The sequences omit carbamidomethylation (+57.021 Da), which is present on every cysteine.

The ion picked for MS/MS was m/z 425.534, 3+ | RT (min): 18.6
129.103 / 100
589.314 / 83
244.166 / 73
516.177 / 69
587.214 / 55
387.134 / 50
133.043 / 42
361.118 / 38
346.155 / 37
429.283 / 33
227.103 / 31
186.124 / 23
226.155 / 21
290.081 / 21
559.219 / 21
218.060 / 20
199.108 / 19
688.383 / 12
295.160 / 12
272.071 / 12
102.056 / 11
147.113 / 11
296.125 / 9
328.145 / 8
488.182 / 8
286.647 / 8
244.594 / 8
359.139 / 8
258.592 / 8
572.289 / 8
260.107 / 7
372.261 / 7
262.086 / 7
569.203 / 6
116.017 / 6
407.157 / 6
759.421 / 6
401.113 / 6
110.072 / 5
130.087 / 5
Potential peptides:
- PECEAVCGKPK	99%
Mods: only the fixed ones | Matched intensity: 94% | Bonds covered: 9 of 10 | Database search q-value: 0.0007 | Measured neutral mass: 1273.580 Da
Assignments:
  147.113 y1 +K
  244.166 y2 +P
  372.261 y3 +K
  429.283 y4 +G
  589.314 y5 +C
  295.160 y5 2+
  688.383 y6 +V
  759.421 y7 +A
  227.103 b2 +PE
  387.134 b3 +C
  516.177 b4 +E
  587.214 b5 +A
  129.103 y1-H2O
  130.087 y1-NH3
  226.155 y2-H2O
  572.289 y5-NH3
  286.647 y5-NH3 2+
  569.203 b5-H2O
  199.108 a2
  359.139 a3
  488.182 a4
  559.219 a5
  186.124 internal GK
  218.060 internal CG
  260.107 internal VC
  262.086 internal EC-CO
  272.071 internal EC-H2O
  290.081 internal EC
  346.155 internal CGK
  361.118 internal CEA
  102.056 immonium E
  133.043 immonium C(cam)

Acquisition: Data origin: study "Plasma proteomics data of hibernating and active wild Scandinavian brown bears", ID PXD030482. The sample derives from Ursus arctos arctos. Enzyme used for proteolysis: trypsin. Data were collected with HCD fragmentation on Q Exactive HF.